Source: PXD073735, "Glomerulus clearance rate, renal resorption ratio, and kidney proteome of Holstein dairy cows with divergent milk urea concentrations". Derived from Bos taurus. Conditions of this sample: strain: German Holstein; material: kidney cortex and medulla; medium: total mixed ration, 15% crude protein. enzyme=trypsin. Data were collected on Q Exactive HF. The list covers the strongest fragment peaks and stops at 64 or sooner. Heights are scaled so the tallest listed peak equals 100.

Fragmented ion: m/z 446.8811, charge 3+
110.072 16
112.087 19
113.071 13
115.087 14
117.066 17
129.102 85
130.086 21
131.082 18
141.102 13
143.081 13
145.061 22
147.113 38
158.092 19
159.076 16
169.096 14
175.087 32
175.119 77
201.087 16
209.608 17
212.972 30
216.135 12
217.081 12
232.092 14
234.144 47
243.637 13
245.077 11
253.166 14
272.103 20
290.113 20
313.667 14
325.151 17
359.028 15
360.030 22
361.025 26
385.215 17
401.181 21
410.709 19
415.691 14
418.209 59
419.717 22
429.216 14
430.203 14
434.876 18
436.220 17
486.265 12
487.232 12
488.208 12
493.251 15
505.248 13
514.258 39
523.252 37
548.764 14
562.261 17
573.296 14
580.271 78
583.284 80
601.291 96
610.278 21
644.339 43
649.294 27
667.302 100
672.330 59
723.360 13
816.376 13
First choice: IRDESASGSW(ox)SK, 0.90
Mods: oxidation on W10
Elemental formula: C55H87N17O22
Theoretical neutral mass: 1337.6212 Da
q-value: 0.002
From protein: Xylulose kinase (XYLB, Q3SYZ6)
Measured neutral mass: 1337.621 Da
Order not shown by the fragments: I1-D3
Interpreted peaks: 112.087 = R-NH3 immonium; 117.066 = int. SG-CO; 129.102 = y1-H2O+; 130.086 = y1-NH3+; 131.082 = int. SA-CO; 145.061 = int. SG; 147.113 = y1+; 159.076 = int. SA; 209.608 = y3-H2O++; 216.135 = y2-H2O+; 217.081 = int. ES; 232.092 = int. SGS; 234.144 = y2+; 245.077 = int. DE; 253.166 = b2-NH3+; 272.103 = int. SW(ox)-H2O; 290.113 = int. SW(ox); 325.151 = y6-H2O++; 385.215 = b3+; 418.209 = y3-H2O+; 436.220 = y3+; 486.265 = a4+; 488.208 = int. RDES; 514.258 = b4+; 523.252 = y4+; 562.261 = y5-H2O+; 573.296 = a5+; 580.271 = y5+; 583.284 = b5-H2O+; 601.291 = b5+; 644.339 = a6+; 649.294 = y6-H2O+; 667.302 = y6+; 672.330 = b6+; 816.376 = b8+